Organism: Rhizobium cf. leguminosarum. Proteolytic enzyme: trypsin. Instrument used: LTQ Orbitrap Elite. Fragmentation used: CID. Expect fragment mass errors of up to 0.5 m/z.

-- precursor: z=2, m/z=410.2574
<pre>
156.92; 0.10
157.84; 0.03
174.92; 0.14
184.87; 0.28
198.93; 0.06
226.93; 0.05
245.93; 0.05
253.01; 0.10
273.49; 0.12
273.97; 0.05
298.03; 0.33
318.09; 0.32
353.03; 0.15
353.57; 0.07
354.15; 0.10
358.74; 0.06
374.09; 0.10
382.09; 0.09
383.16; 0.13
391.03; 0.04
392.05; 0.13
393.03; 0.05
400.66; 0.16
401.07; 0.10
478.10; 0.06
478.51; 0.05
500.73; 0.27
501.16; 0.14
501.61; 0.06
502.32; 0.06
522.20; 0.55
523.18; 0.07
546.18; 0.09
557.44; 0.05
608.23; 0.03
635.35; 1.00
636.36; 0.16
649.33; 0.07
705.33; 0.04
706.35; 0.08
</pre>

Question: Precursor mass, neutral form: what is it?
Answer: 818.500 Da. Working: subtract the proton mass 1.00728 from the m/z, then multiply by 2.

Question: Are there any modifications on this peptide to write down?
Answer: No, nothing to report.

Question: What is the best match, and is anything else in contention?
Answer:
  LAILYAR: strong

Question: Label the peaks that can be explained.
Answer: 156.92 [a2 or y1-H2O] | 174.92 [y1] | 184.87 [b2] | 245.93 [y2] | 298.03 [b3] | 318.09 [y5++] | 353.57 [y6++] | 383.16 [a4] | 391.03 [y3-H2O] | 392.05 [y3-NH3] | 401.07 [precursor-H2O++] | 522.20 [y4] | 523.18 [y4 13C] | 635.35 [y5] | 636.36 [y5 13C] | 706.35 [y6]

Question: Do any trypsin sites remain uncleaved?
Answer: No missed cleavages.

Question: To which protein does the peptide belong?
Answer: Carbamoyl-phosphate synthase small subunit (A4A59_11465, A0A154INJ4, Rhizobium leguminosarum), residues 363 to 369 (not unique: other genes encoding it, 7).